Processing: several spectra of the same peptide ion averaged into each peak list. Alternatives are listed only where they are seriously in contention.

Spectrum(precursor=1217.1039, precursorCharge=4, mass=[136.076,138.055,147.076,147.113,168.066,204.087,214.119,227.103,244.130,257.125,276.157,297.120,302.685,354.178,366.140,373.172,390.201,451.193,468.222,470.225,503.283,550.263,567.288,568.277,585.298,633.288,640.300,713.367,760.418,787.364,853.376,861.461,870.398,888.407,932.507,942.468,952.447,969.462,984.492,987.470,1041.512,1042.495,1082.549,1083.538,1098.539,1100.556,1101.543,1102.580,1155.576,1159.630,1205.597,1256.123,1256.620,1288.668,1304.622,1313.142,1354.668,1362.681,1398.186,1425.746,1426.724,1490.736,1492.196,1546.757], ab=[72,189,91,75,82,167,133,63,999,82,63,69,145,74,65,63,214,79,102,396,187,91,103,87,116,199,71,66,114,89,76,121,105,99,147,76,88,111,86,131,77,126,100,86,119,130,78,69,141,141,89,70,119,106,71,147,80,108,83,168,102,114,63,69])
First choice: VNAGGSVSDTVISAGGGQSLQGQAVNTTLNGGEQWVHEGGIATGTVINEK
Probability correct: 99%
Stretches of unproven order: V1-N2, A3-V7, S8-D9, S13-Q21, G22-Q23, T28-L29, E33-V36, G39-I41, G44-V46
Fragment annotation: y1 147.113, b2 214.119, GSV internal 244.130, GQA internal 257.125, y2 276.157, y3-NH3 373.172, y3 390.201, b6-H2O 468.222, y4 503.283, b7-H2O 567.288, b7-NH3 568.277, b7 585.298, y14(2+) 713.367, y7 760.418, b9 787.364, y8 861.461, b10-H2O 870.398, b10 888.407, y9 932.507, b11-H2O 969.462, y18(2+) 984.492, b11 987.470, y20(2+) 1041.512, b12-H2O 1082.549, b12-NH3 1083.538, y21(2+) 1098.539, b12 1100.556, b12 isotope 1101.543, y12 1159.630, y23(2+) 1205.597, y24(2+) 1256.123, y24(2+) isotope 1256.620, y13 1288.668, y25-NH3(2+) 1304.622, y25(2+) 1313.142, b16-H2O 1354.668, y26(2+) 1362.681, y27(2+) 1398.186, y14 1425.746, y29(2+) 1490.736

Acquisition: Origin (species): Escherichia coli. The technique used to fragment the peptides was HCD.